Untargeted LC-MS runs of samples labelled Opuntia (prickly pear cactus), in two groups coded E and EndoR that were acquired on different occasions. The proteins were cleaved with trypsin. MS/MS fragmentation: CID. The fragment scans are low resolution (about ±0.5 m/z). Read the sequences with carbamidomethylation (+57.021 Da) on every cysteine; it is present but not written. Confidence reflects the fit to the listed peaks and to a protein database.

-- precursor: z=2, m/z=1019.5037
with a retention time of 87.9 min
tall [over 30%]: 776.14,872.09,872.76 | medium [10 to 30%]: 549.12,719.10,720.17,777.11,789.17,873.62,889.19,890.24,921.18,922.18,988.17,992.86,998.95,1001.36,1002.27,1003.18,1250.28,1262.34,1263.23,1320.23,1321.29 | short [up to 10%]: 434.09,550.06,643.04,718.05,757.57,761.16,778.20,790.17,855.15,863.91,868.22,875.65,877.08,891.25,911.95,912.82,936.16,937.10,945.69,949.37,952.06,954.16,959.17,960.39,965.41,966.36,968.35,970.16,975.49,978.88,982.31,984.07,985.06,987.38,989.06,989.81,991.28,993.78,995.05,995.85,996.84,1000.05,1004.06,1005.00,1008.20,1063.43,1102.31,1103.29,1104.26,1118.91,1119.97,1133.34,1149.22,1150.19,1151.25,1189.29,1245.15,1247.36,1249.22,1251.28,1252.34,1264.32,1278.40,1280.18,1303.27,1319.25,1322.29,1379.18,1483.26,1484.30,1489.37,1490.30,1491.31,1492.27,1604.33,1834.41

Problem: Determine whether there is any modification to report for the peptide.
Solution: None.

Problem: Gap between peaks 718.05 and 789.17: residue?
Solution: Observed 71.12, residue mass 71.04, matched to alanine (A).

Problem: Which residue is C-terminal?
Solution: K (lysine).

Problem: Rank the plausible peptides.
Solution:
- FFPYYAFNVLGGLDTEGK (confidence 0.99)

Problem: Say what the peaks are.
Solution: y4+ at 434.09, y5+ at 549.12, y7+ at 719.10, y8+ at 776.14, y9+ at 889.19, y10+ at 988.17, y11+ at 1102.31, y16++ at 872.76, y17++ at 945.69, b5+ at 718.05, b6+ at 789.17, b7+ at 936.16, b9+ at 1149.22, b10+ at 1262.34, a6+ at 761.16, y5+ isotope at 550.06, y7+ isotope at 720.17, y8+ isotope at 777.11, b6+ isotope at 790.17, y9+ isotope at 890.24, b10+ isotope at 1263.23

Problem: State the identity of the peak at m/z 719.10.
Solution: At m/z 719.10: y7+, corresponding to the last 7 residues (GLDTEGK), charge 1+.

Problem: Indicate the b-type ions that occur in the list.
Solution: b5, b6, b7, b9 and b10.